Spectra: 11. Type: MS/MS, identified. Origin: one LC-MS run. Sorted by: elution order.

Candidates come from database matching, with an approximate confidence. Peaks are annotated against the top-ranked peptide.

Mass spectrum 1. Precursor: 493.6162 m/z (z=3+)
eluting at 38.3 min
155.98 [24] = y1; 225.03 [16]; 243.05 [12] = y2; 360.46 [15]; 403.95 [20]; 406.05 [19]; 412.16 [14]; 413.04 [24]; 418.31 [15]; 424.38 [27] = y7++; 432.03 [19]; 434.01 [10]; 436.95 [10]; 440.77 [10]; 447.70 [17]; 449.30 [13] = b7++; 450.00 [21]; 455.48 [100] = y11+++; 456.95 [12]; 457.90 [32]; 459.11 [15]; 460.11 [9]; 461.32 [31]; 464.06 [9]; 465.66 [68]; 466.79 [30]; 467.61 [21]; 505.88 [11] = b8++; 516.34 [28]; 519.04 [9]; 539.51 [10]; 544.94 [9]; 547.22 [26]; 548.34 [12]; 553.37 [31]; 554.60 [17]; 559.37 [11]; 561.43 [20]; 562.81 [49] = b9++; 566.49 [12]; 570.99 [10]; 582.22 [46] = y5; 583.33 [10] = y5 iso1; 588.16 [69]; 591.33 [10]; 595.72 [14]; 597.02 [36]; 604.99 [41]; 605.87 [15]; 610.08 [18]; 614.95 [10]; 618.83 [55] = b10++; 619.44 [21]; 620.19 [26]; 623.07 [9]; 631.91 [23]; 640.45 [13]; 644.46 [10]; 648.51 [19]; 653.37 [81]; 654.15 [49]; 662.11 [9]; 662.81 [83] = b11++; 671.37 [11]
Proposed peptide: DRFRGKHIILSH (99%)

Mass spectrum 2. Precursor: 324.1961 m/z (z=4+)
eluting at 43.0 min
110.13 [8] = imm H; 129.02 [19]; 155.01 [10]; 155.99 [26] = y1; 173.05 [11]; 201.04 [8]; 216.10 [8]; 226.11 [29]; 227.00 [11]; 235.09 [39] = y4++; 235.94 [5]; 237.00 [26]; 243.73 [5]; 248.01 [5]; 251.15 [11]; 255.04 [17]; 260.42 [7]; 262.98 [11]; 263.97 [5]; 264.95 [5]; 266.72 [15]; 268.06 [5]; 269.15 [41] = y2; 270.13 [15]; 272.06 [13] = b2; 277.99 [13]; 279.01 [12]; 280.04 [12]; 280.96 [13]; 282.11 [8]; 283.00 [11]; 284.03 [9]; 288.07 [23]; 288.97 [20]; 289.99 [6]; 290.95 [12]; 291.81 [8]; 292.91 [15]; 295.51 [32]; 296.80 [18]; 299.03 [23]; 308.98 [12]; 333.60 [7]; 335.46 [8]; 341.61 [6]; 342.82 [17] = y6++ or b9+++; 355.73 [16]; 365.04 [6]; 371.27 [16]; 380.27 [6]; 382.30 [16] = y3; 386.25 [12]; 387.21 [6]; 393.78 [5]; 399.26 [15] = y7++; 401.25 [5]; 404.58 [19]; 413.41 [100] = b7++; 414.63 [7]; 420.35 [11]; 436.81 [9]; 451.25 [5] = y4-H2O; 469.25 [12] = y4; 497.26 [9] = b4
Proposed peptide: DRPKLSKSLLH (99%)

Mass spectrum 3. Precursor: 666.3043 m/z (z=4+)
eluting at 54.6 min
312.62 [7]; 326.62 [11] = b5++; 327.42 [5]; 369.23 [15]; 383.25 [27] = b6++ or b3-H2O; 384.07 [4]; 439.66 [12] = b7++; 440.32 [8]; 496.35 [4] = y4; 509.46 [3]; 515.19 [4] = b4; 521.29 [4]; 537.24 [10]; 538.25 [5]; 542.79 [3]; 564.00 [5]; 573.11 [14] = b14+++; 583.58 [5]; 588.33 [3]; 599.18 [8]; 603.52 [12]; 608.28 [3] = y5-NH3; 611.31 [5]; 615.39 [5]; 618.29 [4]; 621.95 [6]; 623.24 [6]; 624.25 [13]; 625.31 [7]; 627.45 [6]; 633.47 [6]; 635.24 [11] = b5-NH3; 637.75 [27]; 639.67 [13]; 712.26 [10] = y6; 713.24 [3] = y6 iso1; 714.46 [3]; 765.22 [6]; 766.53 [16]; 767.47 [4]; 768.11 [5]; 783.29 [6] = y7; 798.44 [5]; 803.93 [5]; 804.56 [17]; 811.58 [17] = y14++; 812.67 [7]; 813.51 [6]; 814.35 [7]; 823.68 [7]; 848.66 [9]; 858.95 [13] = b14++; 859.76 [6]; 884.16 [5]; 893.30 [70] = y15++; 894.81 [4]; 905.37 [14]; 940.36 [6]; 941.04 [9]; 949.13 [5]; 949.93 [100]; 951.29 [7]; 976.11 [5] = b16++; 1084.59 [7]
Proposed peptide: DERNHILYSNRSAC(+57.02)YASEKDYA (99%)

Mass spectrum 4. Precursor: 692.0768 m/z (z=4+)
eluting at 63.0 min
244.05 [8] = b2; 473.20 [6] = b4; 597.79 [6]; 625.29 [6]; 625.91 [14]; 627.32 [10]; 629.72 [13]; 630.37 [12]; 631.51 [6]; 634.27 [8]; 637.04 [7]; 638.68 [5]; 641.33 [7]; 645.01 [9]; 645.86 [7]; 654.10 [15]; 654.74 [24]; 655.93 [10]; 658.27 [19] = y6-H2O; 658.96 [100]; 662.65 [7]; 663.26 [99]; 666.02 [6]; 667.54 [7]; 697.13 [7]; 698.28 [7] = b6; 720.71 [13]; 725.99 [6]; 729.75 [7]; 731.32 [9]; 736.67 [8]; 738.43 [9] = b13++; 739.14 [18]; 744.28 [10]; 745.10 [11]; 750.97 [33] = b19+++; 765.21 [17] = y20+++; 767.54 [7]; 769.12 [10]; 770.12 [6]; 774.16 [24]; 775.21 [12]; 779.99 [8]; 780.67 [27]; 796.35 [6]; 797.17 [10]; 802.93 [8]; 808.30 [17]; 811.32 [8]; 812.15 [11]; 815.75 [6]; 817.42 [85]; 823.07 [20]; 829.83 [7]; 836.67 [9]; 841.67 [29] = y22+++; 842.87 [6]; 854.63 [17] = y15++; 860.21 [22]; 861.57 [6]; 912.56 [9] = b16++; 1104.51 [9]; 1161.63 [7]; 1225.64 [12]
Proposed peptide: DQNDKPRGFGFVNYANHEC(+57.02)AQKAV (99%)

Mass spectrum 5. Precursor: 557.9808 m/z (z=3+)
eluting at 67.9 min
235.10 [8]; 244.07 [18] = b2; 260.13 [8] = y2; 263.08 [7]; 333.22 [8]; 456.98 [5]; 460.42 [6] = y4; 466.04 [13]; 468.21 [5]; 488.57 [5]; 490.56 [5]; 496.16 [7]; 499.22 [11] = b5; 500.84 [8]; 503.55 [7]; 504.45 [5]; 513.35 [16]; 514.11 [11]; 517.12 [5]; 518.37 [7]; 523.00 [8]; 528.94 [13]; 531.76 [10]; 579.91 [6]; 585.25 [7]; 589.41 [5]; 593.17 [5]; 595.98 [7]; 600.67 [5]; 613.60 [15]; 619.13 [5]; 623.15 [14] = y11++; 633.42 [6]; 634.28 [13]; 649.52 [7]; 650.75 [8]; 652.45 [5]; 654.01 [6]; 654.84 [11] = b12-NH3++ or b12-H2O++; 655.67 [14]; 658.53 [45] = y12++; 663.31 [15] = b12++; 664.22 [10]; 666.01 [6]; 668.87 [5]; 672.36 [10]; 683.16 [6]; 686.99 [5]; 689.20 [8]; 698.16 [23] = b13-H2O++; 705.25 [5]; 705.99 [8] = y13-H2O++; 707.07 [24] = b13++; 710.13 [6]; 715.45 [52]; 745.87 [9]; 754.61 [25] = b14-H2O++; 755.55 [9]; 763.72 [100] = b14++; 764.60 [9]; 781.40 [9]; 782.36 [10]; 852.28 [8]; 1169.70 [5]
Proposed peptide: DQIAAKTKEVQLSLQ (99%)

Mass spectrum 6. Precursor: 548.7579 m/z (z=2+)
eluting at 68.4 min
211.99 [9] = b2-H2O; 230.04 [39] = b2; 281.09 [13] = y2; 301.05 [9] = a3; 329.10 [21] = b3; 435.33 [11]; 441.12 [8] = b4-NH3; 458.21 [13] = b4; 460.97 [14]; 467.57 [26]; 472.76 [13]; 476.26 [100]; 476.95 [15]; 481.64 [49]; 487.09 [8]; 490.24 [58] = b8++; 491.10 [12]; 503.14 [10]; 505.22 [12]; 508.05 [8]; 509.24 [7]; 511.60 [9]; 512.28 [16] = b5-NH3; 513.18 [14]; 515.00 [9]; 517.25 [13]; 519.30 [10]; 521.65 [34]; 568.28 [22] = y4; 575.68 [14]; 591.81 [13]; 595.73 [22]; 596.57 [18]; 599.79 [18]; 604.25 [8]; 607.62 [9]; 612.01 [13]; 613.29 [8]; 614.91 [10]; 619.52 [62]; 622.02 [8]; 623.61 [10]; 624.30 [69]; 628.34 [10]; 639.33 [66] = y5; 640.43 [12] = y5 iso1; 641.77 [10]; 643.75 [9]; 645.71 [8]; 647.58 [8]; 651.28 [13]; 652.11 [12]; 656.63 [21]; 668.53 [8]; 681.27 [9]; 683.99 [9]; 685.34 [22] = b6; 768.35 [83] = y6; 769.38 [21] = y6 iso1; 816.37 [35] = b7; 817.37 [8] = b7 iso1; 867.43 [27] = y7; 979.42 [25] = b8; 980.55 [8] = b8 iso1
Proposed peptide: DNVEARMYV (99%)

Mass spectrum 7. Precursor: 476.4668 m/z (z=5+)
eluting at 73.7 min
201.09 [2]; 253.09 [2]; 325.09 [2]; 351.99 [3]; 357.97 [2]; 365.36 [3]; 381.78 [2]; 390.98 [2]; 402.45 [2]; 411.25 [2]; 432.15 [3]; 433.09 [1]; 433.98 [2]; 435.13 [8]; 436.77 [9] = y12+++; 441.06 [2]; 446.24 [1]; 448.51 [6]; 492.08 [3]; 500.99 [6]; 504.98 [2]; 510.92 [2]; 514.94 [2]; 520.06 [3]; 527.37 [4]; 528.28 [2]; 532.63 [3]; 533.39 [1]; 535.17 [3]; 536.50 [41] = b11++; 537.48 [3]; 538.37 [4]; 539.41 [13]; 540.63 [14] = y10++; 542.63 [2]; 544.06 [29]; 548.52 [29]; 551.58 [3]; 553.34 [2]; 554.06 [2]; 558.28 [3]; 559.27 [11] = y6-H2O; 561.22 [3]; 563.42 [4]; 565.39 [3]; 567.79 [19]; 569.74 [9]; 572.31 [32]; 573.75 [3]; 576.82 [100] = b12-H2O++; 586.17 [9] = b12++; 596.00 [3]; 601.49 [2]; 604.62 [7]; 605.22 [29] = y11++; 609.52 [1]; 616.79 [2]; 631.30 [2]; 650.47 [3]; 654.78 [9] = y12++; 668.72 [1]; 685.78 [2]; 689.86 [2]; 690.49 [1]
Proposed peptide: DGKKVKADASAVEAFRKSLTSLG (90%)

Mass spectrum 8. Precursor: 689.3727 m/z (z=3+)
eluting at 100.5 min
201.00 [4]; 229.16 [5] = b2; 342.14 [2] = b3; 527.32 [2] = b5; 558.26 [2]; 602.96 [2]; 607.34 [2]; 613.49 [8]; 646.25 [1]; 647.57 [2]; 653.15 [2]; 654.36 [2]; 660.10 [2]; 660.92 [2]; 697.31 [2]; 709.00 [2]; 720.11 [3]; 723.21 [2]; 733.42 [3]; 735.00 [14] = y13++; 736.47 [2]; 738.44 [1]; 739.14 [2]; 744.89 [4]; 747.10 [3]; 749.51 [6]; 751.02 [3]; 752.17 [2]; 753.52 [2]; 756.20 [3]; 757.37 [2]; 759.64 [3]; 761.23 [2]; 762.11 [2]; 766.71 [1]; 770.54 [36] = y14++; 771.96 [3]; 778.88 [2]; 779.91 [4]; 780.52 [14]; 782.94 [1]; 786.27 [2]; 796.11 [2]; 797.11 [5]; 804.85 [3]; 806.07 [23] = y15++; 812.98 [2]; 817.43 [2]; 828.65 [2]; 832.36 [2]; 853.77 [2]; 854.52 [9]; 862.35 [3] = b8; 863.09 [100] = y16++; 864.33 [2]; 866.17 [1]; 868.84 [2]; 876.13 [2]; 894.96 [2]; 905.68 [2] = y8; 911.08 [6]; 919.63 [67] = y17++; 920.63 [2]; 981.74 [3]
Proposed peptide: DLINAATYSVIEEGKTLTK (99%)

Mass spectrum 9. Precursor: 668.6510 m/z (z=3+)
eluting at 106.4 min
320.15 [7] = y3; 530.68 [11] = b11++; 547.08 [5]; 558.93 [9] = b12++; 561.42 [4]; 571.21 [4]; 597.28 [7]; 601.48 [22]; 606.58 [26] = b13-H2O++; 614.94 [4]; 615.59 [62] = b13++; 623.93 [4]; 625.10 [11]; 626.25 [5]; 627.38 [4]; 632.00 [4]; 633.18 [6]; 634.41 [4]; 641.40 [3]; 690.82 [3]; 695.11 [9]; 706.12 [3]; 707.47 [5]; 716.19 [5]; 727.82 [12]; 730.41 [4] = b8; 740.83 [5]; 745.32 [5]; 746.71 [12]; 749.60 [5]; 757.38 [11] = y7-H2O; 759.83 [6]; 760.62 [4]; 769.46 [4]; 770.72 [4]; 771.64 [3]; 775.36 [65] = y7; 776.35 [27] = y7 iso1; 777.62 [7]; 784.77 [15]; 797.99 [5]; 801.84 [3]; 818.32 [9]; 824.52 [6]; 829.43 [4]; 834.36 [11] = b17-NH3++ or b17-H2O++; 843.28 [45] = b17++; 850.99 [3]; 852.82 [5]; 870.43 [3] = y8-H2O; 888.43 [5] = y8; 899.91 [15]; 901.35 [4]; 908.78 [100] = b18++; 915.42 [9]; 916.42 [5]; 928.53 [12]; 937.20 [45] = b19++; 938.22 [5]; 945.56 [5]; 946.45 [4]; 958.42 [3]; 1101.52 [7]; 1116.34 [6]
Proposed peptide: DAKVGSATAEEGIPDGWMGL (90%)

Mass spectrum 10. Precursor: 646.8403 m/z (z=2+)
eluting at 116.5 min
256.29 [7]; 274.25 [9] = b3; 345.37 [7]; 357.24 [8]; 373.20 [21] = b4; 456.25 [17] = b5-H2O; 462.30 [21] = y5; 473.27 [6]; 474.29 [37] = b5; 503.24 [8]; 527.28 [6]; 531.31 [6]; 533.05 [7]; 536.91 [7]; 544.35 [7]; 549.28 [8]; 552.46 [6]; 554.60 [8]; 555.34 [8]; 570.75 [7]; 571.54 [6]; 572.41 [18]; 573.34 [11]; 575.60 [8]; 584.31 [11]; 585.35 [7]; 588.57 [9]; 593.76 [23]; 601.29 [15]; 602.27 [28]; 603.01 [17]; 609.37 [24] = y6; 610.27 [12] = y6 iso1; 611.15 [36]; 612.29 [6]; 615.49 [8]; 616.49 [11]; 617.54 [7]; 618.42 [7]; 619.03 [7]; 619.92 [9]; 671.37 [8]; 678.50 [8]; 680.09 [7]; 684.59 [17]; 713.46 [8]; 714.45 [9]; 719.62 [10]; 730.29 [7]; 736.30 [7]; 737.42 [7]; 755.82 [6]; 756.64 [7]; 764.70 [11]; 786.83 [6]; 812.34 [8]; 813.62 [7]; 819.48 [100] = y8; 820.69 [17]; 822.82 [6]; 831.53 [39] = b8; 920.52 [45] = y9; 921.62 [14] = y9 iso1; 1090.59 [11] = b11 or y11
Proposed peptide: DSAVTPLFTTGLA (99%)

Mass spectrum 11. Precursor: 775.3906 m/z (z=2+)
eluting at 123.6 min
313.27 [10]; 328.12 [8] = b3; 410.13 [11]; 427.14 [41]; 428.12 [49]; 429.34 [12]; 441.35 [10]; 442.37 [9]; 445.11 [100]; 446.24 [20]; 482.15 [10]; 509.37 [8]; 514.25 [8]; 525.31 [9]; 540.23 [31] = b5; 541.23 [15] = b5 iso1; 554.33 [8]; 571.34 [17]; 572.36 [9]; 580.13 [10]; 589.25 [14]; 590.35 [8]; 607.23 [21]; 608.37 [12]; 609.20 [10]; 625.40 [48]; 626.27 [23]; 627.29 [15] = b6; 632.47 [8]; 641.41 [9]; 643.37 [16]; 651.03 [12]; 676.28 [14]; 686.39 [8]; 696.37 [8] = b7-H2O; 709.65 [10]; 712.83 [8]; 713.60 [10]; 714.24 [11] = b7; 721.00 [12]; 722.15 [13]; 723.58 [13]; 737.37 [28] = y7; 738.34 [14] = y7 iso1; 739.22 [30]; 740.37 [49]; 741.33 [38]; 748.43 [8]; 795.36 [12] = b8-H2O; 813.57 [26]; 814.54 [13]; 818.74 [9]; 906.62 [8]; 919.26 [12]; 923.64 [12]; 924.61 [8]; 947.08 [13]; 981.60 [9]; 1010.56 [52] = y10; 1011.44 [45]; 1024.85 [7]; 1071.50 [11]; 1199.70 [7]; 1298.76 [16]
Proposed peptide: DDPLVSSVGSLQVFS (85%) / KKIAVPASESEEDF (5%)
The fragments do not clearly separate these candidates.

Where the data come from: This sample is of Schizosaccharomyces pombe OY26 origin. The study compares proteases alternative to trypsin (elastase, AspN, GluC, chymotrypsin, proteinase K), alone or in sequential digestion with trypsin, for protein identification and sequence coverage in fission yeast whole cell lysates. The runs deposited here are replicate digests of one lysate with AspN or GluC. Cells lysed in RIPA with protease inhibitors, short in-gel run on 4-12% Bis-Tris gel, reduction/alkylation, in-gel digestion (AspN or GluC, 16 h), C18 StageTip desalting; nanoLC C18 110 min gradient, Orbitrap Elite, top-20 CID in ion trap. Experimental condition: strain: oy26; material: whole cell lysate; extract: in-gel digest with AspN. Proteins were proteolysed with Asp-N. Tandem mass spectra were obtained on LTQ Orbitrap Elite by means of CID fragmentation. MS2 resolution: low (0.5 m/z tolerance).